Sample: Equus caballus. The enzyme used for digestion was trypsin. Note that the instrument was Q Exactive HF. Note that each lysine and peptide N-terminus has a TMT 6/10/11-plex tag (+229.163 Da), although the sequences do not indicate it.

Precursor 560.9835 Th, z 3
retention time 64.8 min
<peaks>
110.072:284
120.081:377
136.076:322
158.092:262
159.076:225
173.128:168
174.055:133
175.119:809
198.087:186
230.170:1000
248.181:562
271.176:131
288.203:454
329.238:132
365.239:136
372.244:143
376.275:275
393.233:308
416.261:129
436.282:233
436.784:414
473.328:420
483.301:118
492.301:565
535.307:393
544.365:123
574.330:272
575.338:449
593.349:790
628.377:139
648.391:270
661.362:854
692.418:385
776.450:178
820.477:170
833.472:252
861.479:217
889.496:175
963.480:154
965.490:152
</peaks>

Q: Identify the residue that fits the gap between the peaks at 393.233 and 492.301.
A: The gap equals 99.068 and corresponds to valine (V), which has a residue mass of 99.068.

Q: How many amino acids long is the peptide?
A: Peptide length = 14 residues.

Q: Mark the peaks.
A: 136.076 = imm(Y) | 158.092 = y1-17 | 159.076 = int(GT) | 175.119 = y1 | 230.170 = cleaved tag | 271.176 = y2-17 | 288.203 = y2 | 365.239 = a1 | 393.233 = b1 | 416.261 = y4 | 492.301 = b2 | 574.330 = y6 | 575.338 = b3-18 | 593.349 = b3 | 661.362 = y7 | 692.418 = b4 | 820.477 = b5 | 861.479 = y9 | 889.496 = b6-18

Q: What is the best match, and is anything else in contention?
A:
1) YVTVQSISGTGALR, 99%